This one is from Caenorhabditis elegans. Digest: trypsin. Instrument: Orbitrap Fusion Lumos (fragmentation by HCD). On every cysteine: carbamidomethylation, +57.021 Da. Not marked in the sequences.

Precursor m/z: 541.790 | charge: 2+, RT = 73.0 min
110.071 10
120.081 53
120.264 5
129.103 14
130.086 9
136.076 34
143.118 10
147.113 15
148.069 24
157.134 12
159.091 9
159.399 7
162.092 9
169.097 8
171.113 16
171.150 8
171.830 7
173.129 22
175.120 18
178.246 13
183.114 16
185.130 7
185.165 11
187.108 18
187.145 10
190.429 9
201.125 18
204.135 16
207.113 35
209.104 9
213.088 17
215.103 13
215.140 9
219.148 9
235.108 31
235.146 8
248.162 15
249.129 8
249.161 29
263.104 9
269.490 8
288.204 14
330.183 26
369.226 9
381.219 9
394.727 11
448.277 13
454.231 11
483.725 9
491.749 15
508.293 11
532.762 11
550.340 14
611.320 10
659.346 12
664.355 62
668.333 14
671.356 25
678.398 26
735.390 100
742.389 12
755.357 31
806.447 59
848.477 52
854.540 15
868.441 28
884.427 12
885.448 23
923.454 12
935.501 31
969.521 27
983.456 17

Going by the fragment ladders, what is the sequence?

With m/z 541.790 and charge 2+, the precursor has a neutral mass of 1081.565 Da.

y-ion series, C-terminus onward, starting at 19.018 (water plus a proton):
y1 147.113: +128.095 = K
y2 248.162: +101.049 = T
y4 448.277: +200.115 = a gap, perhaps L/I + S, or T + V
y6 664.355: +216.078 = a gap, perhaps D + T, or E + S
y7 735.390: +71.035 = A
y8 848.477: +113.087 = L/I
y9 935.501: +87.024 = S
Last y ion to whole peptide (MH+): 147.07 = F

These steps get as far as FSLA<216.078><200.115>TK, leaving the gaps open. Leu and Ile weigh the same, so both are written L.

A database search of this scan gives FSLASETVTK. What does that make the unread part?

216.078 Da is SE, whose residues add up to 216.075.
200.115 Da is TV, whose residues add up to 200.116.
Total: 1081.566 Da calculated, 1081.565 Da from the precursor.

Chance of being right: 99%
Annotated peaks: 120.081: imm F; 129.103: y1-H2O+; 130.086: y1-NH3+; 147.113: y1+; 207.113: a2+; 235.108: b2+; 248.162: y2+; 330.183: b3-H2O+; 448.277: y4+; 664.355: y6+; 735.390: y7+; 848.477: y8+; 935.501: y9+